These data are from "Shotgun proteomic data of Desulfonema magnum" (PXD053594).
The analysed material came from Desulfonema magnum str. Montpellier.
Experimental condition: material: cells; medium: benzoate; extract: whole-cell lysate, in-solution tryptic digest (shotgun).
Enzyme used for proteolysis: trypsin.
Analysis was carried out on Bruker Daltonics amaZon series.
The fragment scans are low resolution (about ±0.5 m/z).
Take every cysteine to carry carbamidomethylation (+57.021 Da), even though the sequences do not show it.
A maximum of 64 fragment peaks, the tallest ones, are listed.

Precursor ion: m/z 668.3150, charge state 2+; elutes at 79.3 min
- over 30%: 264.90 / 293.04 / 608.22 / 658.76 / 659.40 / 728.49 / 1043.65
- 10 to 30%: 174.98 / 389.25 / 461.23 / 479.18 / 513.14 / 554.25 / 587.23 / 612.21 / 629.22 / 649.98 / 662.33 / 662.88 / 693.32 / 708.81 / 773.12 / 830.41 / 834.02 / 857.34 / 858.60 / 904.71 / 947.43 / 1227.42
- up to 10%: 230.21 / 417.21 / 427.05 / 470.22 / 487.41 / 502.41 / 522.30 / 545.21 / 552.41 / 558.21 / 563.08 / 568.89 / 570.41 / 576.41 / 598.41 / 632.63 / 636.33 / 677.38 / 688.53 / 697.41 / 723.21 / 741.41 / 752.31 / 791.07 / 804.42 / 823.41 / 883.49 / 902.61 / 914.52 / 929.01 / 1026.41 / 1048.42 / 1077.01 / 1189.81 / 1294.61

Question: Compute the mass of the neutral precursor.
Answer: Take the m/z, subtract 1.00728, multiply what remains by 2, and you get 1334.615 Da.

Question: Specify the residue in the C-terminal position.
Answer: R, arginine.

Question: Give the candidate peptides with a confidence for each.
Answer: YEGEEPELTLR (confident, 99%)

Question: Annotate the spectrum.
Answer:
174.98	y1
264.90	a2
293.04	b2
389.25	y3
461.23	b4-H2O
479.18	b4
502.41	y4
522.30	y9++
608.22	b5
659.40	precursor-H2O++
677.38	a6
728.49	y6
857.34	y7
947.43	b8
1026.41	y9-NH3
1043.65	y9
1048.42	b9